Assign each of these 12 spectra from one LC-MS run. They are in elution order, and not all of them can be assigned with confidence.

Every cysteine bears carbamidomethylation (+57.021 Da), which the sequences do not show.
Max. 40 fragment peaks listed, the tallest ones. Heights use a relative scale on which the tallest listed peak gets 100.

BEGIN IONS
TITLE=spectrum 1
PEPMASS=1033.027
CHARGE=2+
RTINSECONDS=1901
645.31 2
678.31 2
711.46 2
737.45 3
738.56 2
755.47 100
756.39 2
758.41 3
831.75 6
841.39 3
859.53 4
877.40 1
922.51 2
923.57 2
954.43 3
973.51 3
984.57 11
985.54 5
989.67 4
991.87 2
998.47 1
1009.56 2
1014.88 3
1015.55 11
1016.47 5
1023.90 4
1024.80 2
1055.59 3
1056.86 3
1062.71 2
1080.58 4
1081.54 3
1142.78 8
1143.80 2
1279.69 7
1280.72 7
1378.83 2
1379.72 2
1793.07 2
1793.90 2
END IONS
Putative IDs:
1. TSLTPDAVHSAPSQTVAEPR at M+1 [probable, 90%]
Bond coverage: 6 of 19 | Taxon: Cutibacterium granulosum | Precursor neutral mass: 2064.039 Da (M+1 peak)
Annotated peaks: 984.57 is y9 | 1055.59 is y10 | 1279.69 is y12 | 831.75 is y16^2 | 922.51 is b9 | 1009.56 is b10 | 1080.58 is b11 | 1793.07 is b18 | 1062.71 is b11-H2O | 985.54 is y9 iso1 | 1081.54 is b11 iso1 | 1793.90 is b18 iso1

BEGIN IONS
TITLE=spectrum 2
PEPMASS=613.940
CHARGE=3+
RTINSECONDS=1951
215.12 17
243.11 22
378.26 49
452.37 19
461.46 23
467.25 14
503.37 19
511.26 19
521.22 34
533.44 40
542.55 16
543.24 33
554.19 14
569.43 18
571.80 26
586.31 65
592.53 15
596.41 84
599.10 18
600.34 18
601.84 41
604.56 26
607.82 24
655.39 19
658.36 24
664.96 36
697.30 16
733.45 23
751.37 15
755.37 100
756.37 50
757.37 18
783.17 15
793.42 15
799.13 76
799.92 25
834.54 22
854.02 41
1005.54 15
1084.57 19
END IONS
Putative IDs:
1. LEMHWHSYPHCWR at M+1 [confident, 99%]
Bond coverage: 9 of 12 | Taxon: Cutibacterium granulosum | Precursor neutral mass: 1838.798 Da (M+1 peak)
Annotated peaks: 521.22 is y3 | 658.36 is y4 | 755.37 is y5 | 378.26 is y5^2 | 1005.54 is y7 | 503.37 is y7^2 | 571.80 is y8^2 | 664.96 is y9^2 | 733.45 is y10^2 | 799.13 is y11^2 | 243.11 is b2 | 511.26 is b4 | 697.30 is b5 | 834.54 is b6 | 461.46 is b7^2 | 1084.57 is b8 | 543.24 is b8^2 | 452.37 is b7-H2O^2 | 215.12 is a2 | 607.82 is precursor-H2O^3 | 756.37 is y5 iso1

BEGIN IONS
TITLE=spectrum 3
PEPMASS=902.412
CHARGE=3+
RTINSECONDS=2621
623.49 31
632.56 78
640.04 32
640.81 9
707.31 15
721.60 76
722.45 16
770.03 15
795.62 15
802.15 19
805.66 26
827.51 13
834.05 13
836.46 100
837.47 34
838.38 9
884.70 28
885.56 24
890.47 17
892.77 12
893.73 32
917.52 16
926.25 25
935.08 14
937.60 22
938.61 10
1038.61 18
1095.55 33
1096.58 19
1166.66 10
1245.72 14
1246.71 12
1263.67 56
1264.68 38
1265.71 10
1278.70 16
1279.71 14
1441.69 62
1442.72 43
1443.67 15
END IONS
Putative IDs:
1. AFGCHLHYEYYPAGTTPGDVYSAK at M+1 [probable, 90%]
Bond coverage: 8 of 23 | Taxon: Cutibacterium granulosum | Precursor neutral mass: 2704.214 Da (M+1 peak)
Annotated peaks: 836.46 is y8 | 937.60 is y9 | 1038.61 is y10 | 1095.55 is y11 | 1166.66 is y12 | 1263.67 is y13 | 632.56 is y13^2 | 795.62 is y15^2 | 1278.70 is b10 | 640.04 is b10^2 | 1441.69 is b11 | 721.60 is b11^2 | 770.03 is b12^2 | 805.66 is b13^2 | 834.05 is b14^2 | 884.70 is b15^2 | 935.08 is b16^2 | 1245.72 is y13-H2O | 837.47 is y8 iso1 | 938.61 is y9 iso1 | 1096.58 is y11 iso1 | 1246.71 is y13-H2O iso1 | 1264.68 is y13 iso1 | 1442.72 is b11 iso1

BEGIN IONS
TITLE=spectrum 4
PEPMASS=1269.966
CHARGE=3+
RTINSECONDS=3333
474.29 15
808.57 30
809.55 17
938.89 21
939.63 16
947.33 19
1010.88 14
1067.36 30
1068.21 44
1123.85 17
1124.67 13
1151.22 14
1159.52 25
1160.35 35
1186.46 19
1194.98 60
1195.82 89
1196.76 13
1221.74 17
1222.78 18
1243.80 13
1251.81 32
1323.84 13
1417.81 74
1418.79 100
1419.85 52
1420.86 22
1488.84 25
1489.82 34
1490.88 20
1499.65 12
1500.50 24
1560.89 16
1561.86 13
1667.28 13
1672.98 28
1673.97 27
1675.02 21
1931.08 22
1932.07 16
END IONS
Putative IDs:
1. KPLRTPDGEN(+0.98)LPHSAFDAADLAAPQANALSFDNQGR at M+2 [likely, 80%]
Precursor neutral mass: 3806.876 Da (M+2 peak)
Annotated peaks: 474.29 is y4 | 1417.81 is y13 | 1488.84 is y14 | 1672.98 is y16 | 1499.65 is y29^2 | 808.57 is b7 | 1222.78 is b11 | 1159.52 is b22^2 | 1243.80 is b24^2 | 1667.28 is b32^2 | 1931.08 is b18-NH3 | 1067.36 is b20^2 or b31-H2O^3 | 1186.46 is b23-H2O^2 or b34-H2O^3 | 809.55 is b7 iso1 | 1673.97 is y16 iso1 | 1932.07 is b18-NH3 iso1

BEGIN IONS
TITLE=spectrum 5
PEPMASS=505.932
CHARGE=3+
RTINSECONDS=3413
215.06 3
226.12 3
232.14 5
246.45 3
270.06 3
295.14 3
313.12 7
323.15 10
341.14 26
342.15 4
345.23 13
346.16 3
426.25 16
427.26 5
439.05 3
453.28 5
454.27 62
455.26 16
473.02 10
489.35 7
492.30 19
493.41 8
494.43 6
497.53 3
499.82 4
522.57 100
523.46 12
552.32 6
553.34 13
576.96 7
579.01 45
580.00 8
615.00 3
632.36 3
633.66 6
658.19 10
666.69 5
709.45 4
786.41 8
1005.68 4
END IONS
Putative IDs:
1. EASAIVHEWFLGR at M+1 [confident, 99%]
Bond coverage: 7 of 12 | Precursor neutral mass: 1514.774 Da (M+1 peak)
Annotated peaks: 232.14 is y2 | 345.23 is y3 | 492.30 is y4 | 473.02 is y7^2 | 522.57 is y8^2 | 579.01 is y9^2 | 658.19 is y11^2 | 439.05 is y11^3 | 215.06 is y2-NH3 | 270.06 is b3-H2O | 341.14 is b4-H2O | 454.27 is b5-H2O | 553.34 is b6-H2O | 576.96 is b10-H2O^2 | 499.82 is precursor-H2O^3 | 455.26 is b5-H2O iso1 | 493.41 is y4 iso1

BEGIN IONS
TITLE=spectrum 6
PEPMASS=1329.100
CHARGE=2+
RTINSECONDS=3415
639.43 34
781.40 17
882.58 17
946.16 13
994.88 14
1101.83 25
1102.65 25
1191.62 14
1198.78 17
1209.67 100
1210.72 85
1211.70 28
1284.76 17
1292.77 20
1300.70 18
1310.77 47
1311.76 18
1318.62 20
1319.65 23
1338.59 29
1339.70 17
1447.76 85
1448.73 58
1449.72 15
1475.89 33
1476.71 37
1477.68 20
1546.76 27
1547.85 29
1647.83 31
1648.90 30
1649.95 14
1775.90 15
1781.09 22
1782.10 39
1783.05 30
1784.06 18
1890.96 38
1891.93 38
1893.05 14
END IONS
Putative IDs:
1. FLTSSDDGWTAHEPTETYSWTPK at M+1 [probable, 90%]
Bond coverage: 9 of 22 | Precursor neutral mass: 2656.185 Da (M+1 peak)
Annotated peaks: 781.40 is y6 | 882.58 is y7 | 1209.67 is y10 | 1338.59 is y11 | 1475.89 is y12 | 1546.76 is y13 | 1647.83 is y14 | 1890.96 is y16 | 946.16 is y16^2 | 1198.78 is y21^2 | 1318.62 is b12 | 1447.76 is b13 | 1191.62 is y10-H2O | 1300.70 is b12-H2O | 1319.65 is precursor-H2O^2 | 1210.72 is y10 iso1 | 1339.70 is y11 iso1 | 1448.73 is b13 iso1 | 1476.71 is y12 iso1 | 1547.85 is y13 iso1 | 1648.90 is y14 iso1 | 1891.93 is y16 iso1

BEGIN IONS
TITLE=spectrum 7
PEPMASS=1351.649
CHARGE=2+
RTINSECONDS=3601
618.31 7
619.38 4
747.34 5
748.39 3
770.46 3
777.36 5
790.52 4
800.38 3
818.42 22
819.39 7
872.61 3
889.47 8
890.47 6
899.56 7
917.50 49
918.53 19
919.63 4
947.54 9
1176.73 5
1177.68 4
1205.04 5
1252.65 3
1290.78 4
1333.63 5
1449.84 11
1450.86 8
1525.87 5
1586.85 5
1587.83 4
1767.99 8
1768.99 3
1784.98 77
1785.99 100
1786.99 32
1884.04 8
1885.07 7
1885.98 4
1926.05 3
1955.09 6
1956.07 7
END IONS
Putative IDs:
1. FFHADEAVPTHCLTQ(+0.98)GLGTIMEAR [possible, 60%]
2. FFHADEAVPTHCLTQGLGTIMEAR at M+1 [unlikely, 30%]
The 1 Da shift has two readings: isotope or deamidation.
Taxon: Cutibacterium granulosum | Precursor neutral mass: 2701.283 Da
Annotated peaks for the leading candidate: 777.36 is y7 | 947.54 is y9 | 1290.78 is y12 | 1785.99 is y16 | 618.31 is b5 | 747.34 is b6 | 818.42 is b7 | 917.50 is b8 | 1252.65 is b11 | 1525.87 is b13 | 1926.05 is b17 | 872.61 is y8-H2O | 1767.99 is y16-H2O | 800.38 is b7-H2O | 899.56 is b8-H2O | 790.52 is a7 | 889.47 is a8 | 1955.09 is a18 | 819.39 is b7 iso1 | 918.53 is b8 iso1 | 1786.99 is y16 iso1

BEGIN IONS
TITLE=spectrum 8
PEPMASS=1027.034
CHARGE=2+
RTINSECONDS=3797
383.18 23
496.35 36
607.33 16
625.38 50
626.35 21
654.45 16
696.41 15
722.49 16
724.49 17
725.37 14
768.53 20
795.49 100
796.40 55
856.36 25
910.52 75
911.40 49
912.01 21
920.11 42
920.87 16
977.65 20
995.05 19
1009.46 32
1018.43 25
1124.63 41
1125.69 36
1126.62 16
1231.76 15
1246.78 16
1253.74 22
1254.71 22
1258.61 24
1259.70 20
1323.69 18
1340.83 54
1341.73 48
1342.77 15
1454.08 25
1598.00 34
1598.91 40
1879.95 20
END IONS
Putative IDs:
1. VN(+0.98)QIGSLSETIDAVELAHR [likely, 70%]
2. VNQ(+0.98)IGSLSETIDAVELAHR [unlikely, 15%]
The site of the modification is ambiguous.
Taxon: Cutibacterium granulosum | Precursor neutral mass: 2052.053 Da
Annotated peaks for the leading candidate: 383.18 is y3 | 496.35 is y4 | 625.38 is y5 | 724.49 is y6 | 795.49 is y7 | 910.52 is y8 | 1124.63 is y10 | 1253.74 is y11 | 1340.83 is y12 | 1598.00 is y15 | 856.36 is y16^2 | 920.11 is y17^2 | 977.65 is y18^2 | 1258.61 is b12 | 607.33 is y5-H2O | 1323.69 is y12-NH3 | 696.41 is b7-NH3 | 626.35 is y5 iso1 | 796.40 is y7 iso1 | 911.40 is y8 iso1 | 1125.69 is y10 iso1 | 1259.70 is b12 iso1 | 1341.73 is y12 iso1 | 1598.91 is y15 iso1

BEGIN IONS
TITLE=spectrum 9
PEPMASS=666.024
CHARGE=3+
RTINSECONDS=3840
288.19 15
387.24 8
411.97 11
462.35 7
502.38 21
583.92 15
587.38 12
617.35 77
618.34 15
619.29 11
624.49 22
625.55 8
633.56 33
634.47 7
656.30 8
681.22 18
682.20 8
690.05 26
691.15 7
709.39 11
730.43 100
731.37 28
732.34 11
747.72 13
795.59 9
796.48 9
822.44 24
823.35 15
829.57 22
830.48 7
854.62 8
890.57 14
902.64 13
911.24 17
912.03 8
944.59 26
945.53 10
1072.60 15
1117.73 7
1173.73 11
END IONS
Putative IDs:
1. GHIGTATAITQDVLDDVIR at M+1 [confident, 99%]
Bond coverage: 11 of 18 | Taxon: Cutibacterium granulosum | Precursor neutral mass: 1995.050 Da (M+1 peak)
Annotated peaks: 288.19 is y2 | 387.24 is y3 | 502.38 is y4 | 617.35 is y5 | 730.43 is y6 | 829.57 is y7 | 944.59 is y8 | 1072.60 is y9 | 1173.73 is y10 | 587.38 is y10^2 | 709.39 is b8 | 822.44 is b9 | 411.97 is b9^2 | 462.35 is b10^2 | 583.92 is b12^2 | 633.56 is b13^2 | 690.05 is b14^2 | 747.72 is b15^2 | 854.62 is b17^2 | 911.24 is b18^2 | 624.49 is b13-H2O^2 | 618.34 is y5 iso1 | 731.37 is y6 iso1 | 823.35 is b9 iso1 | 830.48 is y7 iso1 | 945.53 is y8 iso1

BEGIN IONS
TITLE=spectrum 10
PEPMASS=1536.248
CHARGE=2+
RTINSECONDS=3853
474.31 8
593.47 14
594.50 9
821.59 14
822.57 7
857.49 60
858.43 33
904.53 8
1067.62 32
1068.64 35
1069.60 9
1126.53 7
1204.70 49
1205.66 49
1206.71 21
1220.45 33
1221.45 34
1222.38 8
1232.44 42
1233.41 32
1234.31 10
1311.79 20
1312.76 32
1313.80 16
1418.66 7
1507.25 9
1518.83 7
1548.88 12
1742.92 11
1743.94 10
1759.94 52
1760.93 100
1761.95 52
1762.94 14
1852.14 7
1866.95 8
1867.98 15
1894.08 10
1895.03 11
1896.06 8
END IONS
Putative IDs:
1. IPVVAILDTNCDPDEVDHPIPGNDDAIR at M+1 [probable, 85%]
Bond coverage: 8 of 27 | Taxon: Cutibacterium granulosum | Precursor neutral mass: 3070.481 Da (M+1 peak)
Annotated peaks: 474.31 is y4 | 857.49 is y8 | 1067.62 is y10 | 1204.70 is y11 | 1418.66 is y13 | 1759.94 is y16 | 593.47 is b6 | 821.59 is b8 | 1311.79 is b12 | 1866.95 is b17 | 1742.92 is y16-NH3 | 904.53 is b9-H2O | 822.57 is b8 iso1 | 858.43 is y8 iso1 | 1743.94 is y16-NH3 iso1

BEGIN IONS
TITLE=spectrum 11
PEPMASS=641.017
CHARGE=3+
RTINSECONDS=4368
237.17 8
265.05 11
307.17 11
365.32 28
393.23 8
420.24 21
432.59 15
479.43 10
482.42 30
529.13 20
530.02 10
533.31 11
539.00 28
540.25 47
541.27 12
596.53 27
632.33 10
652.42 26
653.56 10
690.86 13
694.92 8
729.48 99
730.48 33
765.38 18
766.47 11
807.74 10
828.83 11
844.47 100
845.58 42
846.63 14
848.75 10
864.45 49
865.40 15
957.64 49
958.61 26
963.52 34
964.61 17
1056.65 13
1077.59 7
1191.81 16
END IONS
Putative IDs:
1. TYQFPQVVLDPVLICK at M+1 [confident, 99%]
Bond coverage: 12 of 15 | Taxon: Cutibacterium granulosum | Precursor neutral mass: 1920.029 Da (M+1 peak)
Annotated peaks: 307.17 is y2 | 420.24 is y3 | 533.31 is y4 | 632.33 is y5 | 729.48 is y6 | 844.47 is y7 | 957.64 is y8 | 479.43 is y8^2 | 1056.65 is y9 | 529.13 is y9^2 | 690.86 is y12^2 | 828.83 is y14^2 | 265.05 is b2 | 393.23 is b3 | 540.25 is b4 | 765.38 is b6 | 864.45 is b7 | 963.52 is b8 | 482.42 is b8^2 | 539.00 is b9^2 | 596.53 is b10^2 | 807.74 is b14^2 | 237.17 is a2 | 365.32 is y6^2 or a3 | 541.27 is b4 iso1 | 730.48 is y6 iso1 | 766.47 is b6 iso1 | 845.58 is y7 iso1 | 865.40 is b7 iso1 | 958.61 is y8 iso1 | 964.61 is b8 iso1

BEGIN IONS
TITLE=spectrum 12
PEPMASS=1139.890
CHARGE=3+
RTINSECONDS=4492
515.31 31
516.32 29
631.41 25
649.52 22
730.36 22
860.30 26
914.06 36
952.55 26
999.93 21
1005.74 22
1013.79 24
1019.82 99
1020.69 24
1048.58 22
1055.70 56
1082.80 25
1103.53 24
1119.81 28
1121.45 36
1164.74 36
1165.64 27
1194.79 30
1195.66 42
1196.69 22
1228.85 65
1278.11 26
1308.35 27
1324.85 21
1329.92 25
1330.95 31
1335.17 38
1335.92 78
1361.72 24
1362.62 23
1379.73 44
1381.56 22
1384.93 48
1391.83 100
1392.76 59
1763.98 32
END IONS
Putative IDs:
1. TASFEIVDCLGDAPDIHALPVGN(+0.98)AGNITAYWK at M+1 [possible, 60%]
2. TASFEIVDCLGDAPDIHALPVGN(+0.98)AGN(+0.98)ITAYWK [unlikely, 15%]
3. TASFEIVDCLGDAPDIHALPVGNAGN(+0.98)ITAYWK at M+1 [unlikely, 10%]
The 1 Da shift has two readings: isotope or deamidation.
Precursor neutral mass: 3416.648 Da (M+1 peak)
Annotated peaks for the leading candidate: 952.55 is y8 | 1195.66 is y11 | 1391.83 is y13 | 1019.82 is y19^2 | 1278.11 is y24^2 | 1335.17 is y25^2 | 1384.93 is y26^2 | 649.52 is b6 | 1379.73 is b13 | 1013.79 is b19^2 | 631.41 is b6-H2O | 730.36 is b7-H2O | 1361.72 is b13-H2O | 1196.69 is y11 iso1 | 1362.62 is b13-H2O iso1 | 1392.76 is y13 iso1

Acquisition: Species sampled: Cutibacterium granulosum DSM 20700. Cleaved with trypsin. Spectra from Orbitrap Fusion Lumos, fragmentation method CID. Expect fragment mass errors of up to 0.5 m/z.